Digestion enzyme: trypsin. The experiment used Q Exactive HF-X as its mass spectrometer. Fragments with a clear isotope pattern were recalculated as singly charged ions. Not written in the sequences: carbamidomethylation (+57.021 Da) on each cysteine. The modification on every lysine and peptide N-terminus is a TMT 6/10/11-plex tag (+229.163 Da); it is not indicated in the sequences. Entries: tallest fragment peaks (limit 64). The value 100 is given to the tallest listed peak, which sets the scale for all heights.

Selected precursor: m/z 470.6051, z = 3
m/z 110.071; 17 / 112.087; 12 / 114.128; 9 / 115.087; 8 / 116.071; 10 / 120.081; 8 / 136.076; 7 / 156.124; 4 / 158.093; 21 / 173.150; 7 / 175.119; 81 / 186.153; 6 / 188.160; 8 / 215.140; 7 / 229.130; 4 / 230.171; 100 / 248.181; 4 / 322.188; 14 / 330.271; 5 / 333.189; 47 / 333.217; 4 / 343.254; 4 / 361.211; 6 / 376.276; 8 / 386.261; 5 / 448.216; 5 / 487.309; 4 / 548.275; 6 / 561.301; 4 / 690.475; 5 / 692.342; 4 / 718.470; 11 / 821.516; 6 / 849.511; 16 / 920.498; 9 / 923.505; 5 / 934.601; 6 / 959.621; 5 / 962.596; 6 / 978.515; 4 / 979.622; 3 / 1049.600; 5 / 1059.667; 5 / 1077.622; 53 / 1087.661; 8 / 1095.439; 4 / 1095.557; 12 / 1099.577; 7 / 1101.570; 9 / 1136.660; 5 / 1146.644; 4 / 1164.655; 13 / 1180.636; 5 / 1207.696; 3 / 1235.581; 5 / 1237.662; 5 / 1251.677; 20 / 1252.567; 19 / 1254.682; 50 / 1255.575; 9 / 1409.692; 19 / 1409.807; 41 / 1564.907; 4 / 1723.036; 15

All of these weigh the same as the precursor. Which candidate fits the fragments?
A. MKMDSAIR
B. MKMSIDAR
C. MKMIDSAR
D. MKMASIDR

Option C.

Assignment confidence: 0.99
Ions assigned:
- 175.119: y1
- 333.189: y3
- 448.216: y4
- 561.301: y5
- 692.342: y6
- 1049.600: y7
- 361.211: b1
- 718.470: b2
- 849.511: b3
- 962.596: b4
- 1077.622: b5
- 1164.655: b6
- 158.093: y1-17
- 229.130: y2-17
- 1146.644: b6-18
- 333.217: a1
- 690.475: a2
- 821.516: a3
- 934.601: a4
- 1136.660: a6
- 1409.807: prec
- 112.087: imm. R-17
- 230.171: cleaved tag